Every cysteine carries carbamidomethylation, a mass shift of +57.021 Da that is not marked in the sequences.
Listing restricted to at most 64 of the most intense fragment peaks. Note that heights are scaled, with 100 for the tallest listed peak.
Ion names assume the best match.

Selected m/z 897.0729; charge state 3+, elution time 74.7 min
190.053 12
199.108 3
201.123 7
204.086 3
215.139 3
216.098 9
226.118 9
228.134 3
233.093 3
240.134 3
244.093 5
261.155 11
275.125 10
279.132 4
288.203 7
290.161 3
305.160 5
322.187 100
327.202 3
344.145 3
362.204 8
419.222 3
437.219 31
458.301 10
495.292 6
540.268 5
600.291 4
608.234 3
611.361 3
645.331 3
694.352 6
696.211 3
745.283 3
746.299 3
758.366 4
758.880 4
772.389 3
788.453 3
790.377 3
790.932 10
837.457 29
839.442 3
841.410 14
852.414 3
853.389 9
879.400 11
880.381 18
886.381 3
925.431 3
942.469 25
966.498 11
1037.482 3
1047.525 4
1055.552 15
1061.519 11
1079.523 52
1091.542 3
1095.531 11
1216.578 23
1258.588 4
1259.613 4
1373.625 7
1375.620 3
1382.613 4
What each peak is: [(261.155, "y2+"), (362.204, "y3+"), (1047.525, "y9+"), (216.098, "b2+"), (608.234, "b5+"), (745.283, "b6+"), (772.389, "y13-H2O++")]
Proposed peptides:
- NTDNYHYGYEQEKDQVETITNK, probability 0.90
Chemical formula: C115H169N31O44
Calculated mass: 2688.1940 Da
Precursor mass error: +1.1 ppm
Matched intensity: 7%
Bonds covered: 6 of 21
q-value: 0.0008
Observed mass: 2688.197 Da
Residues the ladder does not order: N1-T2, D3-Y5, Y7-K13, D14-I19, N21-K22

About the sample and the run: The sample analysed here came from Schistosoma mansoni. Sample conditions: material: male head; time: adult, 45 days after mouse infection; sex: male. The peptides come from proteins digested with trypsin.